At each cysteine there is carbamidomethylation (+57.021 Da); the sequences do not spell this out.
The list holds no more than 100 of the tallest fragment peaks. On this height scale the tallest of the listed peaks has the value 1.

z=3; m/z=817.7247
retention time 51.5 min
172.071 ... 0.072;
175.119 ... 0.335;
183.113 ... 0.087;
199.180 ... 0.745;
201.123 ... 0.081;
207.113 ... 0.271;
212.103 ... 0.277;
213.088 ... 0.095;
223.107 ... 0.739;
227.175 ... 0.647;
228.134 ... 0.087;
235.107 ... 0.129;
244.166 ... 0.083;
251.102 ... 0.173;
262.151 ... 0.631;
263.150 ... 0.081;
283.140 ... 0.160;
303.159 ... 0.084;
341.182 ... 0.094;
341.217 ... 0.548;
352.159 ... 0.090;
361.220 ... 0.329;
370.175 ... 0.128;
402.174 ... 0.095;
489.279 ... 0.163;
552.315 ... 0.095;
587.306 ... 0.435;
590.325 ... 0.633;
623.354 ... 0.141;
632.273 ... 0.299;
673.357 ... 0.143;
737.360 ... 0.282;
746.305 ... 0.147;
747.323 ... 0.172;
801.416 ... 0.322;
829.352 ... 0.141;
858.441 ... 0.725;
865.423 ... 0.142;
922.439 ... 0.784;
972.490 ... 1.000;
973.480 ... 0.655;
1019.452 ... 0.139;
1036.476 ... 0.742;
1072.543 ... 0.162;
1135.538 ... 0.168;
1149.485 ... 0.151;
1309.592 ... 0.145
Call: ILNPNASFDNTEVNGGAM[Oxidation]TQVSR (99%)
Mods: oxidation on M18; Chemical formula: C101H163N31O38S; Calculated mass: 2450.1496 Da; Mass error: +1.1 ppm; Matched intensity: 70%; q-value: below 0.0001; Order not fixed by the main ion series: P4-N5, S7-D9, N10-E12, G16-A17
Peaks accounted for: 972.49 b_9 | 922.44 y_9 | 199.18 a_2 | 1036.48 y_10 | 858.44 y_9-CH4SO | 227.18 b_2 | 590.33 y_5 | 262.15 y_2 | 341.22 b_3 | 175.12 y_1 | 361.22 y_3 | 801.42 y_8-CH4SO | 737.36 y_6 | 212.10 internal NP | 207.11 internal SF-CO | 1135.54 y_11 | 489.28 y_4 | 283.14 internal PNA | 865.42 y_8 | 623.35 b_6 | 1019.45 y_10-NH3 | 235.11 internal SF | 370.18 internal PNAS | 552.32 b_5 | 228.13 internal LN | 172.07 internal NG

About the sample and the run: The digest was prepared with trypsin. Data acquired on Q Exactive.